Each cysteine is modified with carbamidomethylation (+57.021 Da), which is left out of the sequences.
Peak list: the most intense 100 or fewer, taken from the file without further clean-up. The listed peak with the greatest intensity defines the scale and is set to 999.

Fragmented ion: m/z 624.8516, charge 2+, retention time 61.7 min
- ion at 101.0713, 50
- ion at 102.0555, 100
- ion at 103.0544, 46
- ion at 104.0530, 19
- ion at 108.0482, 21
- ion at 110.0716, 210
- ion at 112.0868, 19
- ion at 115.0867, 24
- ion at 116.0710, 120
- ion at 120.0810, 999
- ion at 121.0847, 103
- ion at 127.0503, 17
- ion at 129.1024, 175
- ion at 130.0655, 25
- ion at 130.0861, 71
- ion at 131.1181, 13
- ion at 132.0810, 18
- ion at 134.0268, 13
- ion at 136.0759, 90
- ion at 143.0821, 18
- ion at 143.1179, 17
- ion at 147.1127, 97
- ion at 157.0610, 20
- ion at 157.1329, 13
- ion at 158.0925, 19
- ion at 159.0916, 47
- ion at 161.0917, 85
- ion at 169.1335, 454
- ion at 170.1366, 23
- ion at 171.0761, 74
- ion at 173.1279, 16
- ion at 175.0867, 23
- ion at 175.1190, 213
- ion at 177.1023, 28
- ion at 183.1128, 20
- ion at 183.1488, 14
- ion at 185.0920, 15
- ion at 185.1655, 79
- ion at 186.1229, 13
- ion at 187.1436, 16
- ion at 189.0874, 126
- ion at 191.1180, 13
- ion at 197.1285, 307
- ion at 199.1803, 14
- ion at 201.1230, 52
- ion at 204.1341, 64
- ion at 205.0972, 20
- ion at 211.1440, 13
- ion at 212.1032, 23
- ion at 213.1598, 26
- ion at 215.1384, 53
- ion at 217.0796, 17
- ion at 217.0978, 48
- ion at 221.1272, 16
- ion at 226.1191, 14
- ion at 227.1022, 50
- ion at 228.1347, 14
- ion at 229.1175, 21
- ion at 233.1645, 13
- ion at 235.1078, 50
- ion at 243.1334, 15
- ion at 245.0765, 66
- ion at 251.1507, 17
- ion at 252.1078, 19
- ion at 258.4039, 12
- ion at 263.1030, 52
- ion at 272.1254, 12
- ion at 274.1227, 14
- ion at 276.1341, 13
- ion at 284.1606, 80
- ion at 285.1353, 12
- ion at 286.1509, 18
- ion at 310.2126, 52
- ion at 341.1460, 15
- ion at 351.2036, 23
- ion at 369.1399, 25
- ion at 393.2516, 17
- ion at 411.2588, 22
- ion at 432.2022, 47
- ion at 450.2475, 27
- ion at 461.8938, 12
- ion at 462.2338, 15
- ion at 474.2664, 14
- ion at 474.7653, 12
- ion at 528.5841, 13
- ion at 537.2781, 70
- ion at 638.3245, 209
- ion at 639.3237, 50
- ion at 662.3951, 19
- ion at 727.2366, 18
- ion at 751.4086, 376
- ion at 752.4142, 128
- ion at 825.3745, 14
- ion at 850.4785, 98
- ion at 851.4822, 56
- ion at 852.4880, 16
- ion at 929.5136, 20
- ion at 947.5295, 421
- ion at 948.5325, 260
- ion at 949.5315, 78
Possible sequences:
  TSIPVLTSFGAR: 0.99
Modifications: none; Formula: C56H93N15O17; Calculated monoisotopic mass: 1247.6874 Da; Explained intensity: 71%; Bond coverage: 8 of 11; Protein's organism: Mus musculus
Interpreted peaks: [(175.1190, "y1"), (450.2475, "y4"), (537.2781, "y5"), (638.3245, "y6"), (751.4086, "y7"), (850.4785, "y8"), (947.5295, "y9"), (474.2664, "y9 2+"), (189.0874, "b2"), (158.0925, "y1-NH3"), (286.1509, "y3-NH3"), (929.5136, "y9-H2O"), (171.0761, "b2-H2O"), (284.1606, "b3-H2O"), (161.0917, "a2"), (169.1335, "internal-PV-CO"), (173.1279, "internal-SI-CO"), (177.1023, "internal-FG-CO"), (183.1128, "internal-SI-H2O"), (183.1488, "internal-IP-CO"), (185.1655, "internal-VL-CO"), (187.1436, "internal-LT-CO"), (197.1285, "internal-PV"), (201.1230, "internal-SI"), (205.0972, "internal-FG"), (211.1440, "internal-IP"), (213.1598, "internal-VL"), (215.1384, "internal-LT"), (217.0978, "internal-SF-H2O"), (235.1078, "internal-SF"), (276.1341, "internal-FGA"), (310.2126, "internal-IPV"), (411.2588, "internal-PVLT"), (112.0868, "immonium R-NH3"), (120.0810, "immonium F"), (121.0847, "immonium F isotope"), (170.1366, "internal-PV-CO isotope"), (474.7653, "y9 2+ isotope"), (639.3237, "y6 isotope"), (752.4142, "y7 isotope"), (851.4822, "y8 isotope"), (852.4880, "y8 2nd isotope"), (948.5325, "y9 isotope"), (949.5315, "y9 2nd isotope")]

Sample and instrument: The sample material stems from Mus musculus. Sample details: strain: C57BL/6J; material: hippocampus; time: 7 days after status epilepticus induction. The sample was digested using trypsin. Mass spectrometer: Q Exactive.